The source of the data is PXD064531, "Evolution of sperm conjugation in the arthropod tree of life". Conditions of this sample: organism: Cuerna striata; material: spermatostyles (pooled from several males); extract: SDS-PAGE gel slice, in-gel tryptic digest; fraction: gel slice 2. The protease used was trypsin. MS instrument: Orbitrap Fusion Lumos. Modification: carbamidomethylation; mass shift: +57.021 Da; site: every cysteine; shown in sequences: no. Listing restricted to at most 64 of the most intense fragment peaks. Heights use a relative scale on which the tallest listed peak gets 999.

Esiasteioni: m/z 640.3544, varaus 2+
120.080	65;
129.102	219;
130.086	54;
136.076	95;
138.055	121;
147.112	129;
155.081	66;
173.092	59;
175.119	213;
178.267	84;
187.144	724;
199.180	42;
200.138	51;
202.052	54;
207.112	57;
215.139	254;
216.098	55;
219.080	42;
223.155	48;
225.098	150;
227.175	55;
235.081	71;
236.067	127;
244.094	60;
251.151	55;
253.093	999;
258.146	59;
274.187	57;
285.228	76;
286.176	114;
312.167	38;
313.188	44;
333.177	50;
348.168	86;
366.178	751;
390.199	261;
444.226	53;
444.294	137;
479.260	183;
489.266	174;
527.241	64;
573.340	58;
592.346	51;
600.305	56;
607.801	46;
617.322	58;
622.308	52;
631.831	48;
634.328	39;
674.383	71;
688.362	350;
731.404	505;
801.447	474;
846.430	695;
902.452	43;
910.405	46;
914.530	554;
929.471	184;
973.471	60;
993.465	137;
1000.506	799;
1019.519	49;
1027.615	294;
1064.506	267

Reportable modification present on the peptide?
No, nothing to report.

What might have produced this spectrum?
DHLIIAQVGGEK
Probability: 99%

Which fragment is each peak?
253.093 b2 | 366.178 b3 | 914.530 y9 | 801.447 y8 | 688.362 y7 | 1027.615 y10 | 390.199 y4 | 129.102 y1-H2O | 479.260 b4 | 489.266 y5 | 225.098 a2 | 147.112 y1 | 348.168 b3-H2O | 235.081 b2-H2O | 244.094 int(GGE) | 258.146 y2-H2O | 617.322 y6 | 600.305 y6-NH3 | 227.175 int(LI) | 251.151 int(HL) | 130.086 y1-NH3 | 592.346 b5 | 333.177 y3 | 223.155 int(HL-CO) | 313.188 int(IAQ) | 199.180 int(LI-CO)

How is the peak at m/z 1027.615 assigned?
Peak at m/z 1027.615, assigned y10: the last 10 residues (LIIAQVGGEK), charge 1+.

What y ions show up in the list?
y1, y3, y4, y5, y6, y7, y8, y9 and y10.